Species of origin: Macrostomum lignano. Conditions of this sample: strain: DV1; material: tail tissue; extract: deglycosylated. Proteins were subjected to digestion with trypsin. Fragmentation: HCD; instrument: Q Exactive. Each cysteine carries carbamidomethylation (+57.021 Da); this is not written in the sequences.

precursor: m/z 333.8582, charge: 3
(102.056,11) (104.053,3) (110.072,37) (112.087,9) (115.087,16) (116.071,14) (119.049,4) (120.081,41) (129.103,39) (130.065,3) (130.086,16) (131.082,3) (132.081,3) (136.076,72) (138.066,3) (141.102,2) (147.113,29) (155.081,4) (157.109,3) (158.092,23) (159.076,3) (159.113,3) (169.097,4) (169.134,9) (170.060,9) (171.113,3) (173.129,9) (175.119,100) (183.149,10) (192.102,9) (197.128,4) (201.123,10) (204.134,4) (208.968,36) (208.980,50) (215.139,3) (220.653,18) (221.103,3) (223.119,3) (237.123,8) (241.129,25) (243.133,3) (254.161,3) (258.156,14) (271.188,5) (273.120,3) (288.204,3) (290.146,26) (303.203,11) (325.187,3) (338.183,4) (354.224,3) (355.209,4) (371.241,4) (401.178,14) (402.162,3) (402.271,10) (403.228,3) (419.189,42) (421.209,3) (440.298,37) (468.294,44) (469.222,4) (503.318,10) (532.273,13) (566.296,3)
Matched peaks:
y1 +R	175.119
y2 +D	290.146
y3 +E	419.189
y4 +L	532.273
b2 +TR	258.156
b3 +P	355.209
b4 +I	468.294
y1-H2O	157.109
y1-NH3	158.092
y2-NH3	273.120
y3-H2O	401.178
y3-NH3	402.162
b2-NH3	241.129
b3-NH3	338.183
a4	440.298
imm. E	102.056
imm. R-NH3	112.087
Possible identities: {"TRPILEDR": "99%"}
PTMs: none; Formula: C42H74N14O14; Calculated mass: 998.5509 Da; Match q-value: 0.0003; Observed mass: 998.553 Da; Order not fixed by the main ion series: T1-R2